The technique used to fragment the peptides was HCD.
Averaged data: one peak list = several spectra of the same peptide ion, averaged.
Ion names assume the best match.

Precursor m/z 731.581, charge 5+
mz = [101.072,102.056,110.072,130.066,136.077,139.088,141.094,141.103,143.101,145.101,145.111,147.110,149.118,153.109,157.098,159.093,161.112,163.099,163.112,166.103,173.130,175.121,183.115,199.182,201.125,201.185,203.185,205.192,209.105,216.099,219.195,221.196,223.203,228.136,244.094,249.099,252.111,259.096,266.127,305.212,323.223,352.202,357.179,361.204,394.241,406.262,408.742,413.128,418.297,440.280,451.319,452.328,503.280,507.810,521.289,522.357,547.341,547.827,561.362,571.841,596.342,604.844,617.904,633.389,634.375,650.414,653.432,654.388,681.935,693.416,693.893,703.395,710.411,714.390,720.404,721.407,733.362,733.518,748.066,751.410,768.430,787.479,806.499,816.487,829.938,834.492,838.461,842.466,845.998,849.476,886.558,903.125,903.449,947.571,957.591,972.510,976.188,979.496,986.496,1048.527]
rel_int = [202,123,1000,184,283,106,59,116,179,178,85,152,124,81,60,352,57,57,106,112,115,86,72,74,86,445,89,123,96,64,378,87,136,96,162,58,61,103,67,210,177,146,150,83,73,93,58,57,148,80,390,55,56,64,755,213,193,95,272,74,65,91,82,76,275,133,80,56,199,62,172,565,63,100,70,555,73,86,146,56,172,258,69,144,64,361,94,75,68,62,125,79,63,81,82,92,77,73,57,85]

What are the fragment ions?
451.319 -> y1 +K(itraq8), 522.357 -> y2 +A, 650.414 -> y3 +Q, 787.479 -> y4 +H, 394.241 -> y4++, 886.558 -> y5 +V, 957.591 -> y6 +A, 547.827 -> y7++ +H, 604.844 -> y8++ +N, 654.388 -> y9++ +V, 768.430 -> y11++ +PM, 979.496 -> y14++ +C(cam)DF, 903.125 -> y20+++, 406.262 -> b1 +(itraq8)-T, 521.289 -> b2 +D, 634.375 -> b3 +L, 721.407 -> b4 +S, 834.492 -> b5 +L, 947.571 -> b6 +L, 986.496 -> b14++, 633.389 -> y3-NH3, 596.342 -> y8-NH3++, 503.280 -> b2-H2O, 703.395 -> b4-H2O, 816.487 -> b5-H2O, 693.416 -> a4, 806.499 -> a5, 173.130 -> int(LS-CO), 183.115 -> int(LS-H2O), 201.125 -> int(LS), 209.105 -> int(HA), 216.099 -> int(NE-CO), 228.136 -> int(LN), 244.094 -> int(NE), 252.111 -> int(NH), 266.127 -> int(QH), 357.179 -> int(LNE), 413.128 -> int(HC(cam)D), 101.072 -> imm. Q, 102.056 -> imm. E, 110.072 -> imm. H, 305.212 -> tag ion, 452.328 -> y1 isotope, 903.449 -> y20+++ isotope

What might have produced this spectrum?
1. (itraq8)-TDLSLLNELQQHC(cam)DFPMVNHAVHQAK(itraq8), 99%

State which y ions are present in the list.
y1, y2, y3, y4, y5, y6, y7, y8, y9, y11, y14 and y20.